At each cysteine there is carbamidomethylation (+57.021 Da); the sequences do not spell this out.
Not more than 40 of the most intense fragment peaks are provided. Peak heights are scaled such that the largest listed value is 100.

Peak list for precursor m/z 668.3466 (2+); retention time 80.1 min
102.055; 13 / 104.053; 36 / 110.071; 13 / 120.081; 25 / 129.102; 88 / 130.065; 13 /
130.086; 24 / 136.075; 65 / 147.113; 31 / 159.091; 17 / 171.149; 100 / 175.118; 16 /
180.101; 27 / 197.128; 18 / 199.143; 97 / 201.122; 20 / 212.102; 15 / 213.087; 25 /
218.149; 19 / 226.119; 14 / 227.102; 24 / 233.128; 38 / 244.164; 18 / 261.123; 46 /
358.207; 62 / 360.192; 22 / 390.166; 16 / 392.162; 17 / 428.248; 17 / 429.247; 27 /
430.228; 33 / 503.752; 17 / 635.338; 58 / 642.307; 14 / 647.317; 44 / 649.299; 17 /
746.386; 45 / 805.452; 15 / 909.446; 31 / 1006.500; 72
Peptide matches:
- VVMPYVSMAPNK, confident, 99%
Modified residues: none | Molecular formula: C60H98N14O16S2 | Intensity explained: 68% | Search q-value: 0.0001 | Taxon: Mytilus edulis | Precursor neutral mass: 1334.679 Da | Order not fixed by the main ion series: S7-M8, P10-N11
Peak annotations: 147.113 is y1, 358.207 is y3, 429.247 is y4, 647.317 is y6, 746.386 is y7, 909.446 is y8, 1006.500 is y9, 503.752 is y9^2, 199.143 is b2, 129.102 is y1-H2O, 130.086 is y1-NH3, 171.149 is a2, 212.102 is internal-PN, 233.128 is internal-PY-CO, 261.123 is internal-PY, 360.192 is internal-PYV, 392.162 is internal-MPY, 649.299 is internal-PYVSMA, 104.053 is imm M, 136.075 is imm Y

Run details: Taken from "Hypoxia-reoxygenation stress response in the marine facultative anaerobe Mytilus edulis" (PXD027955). Source species: Mytilus edulis. Conditions of this sample: material: digestive gland mitochondria; extract: phosphoprotein enrichment; treatment: normoxic control. Digested with trypsin. These spectra were measured on Q Exactive.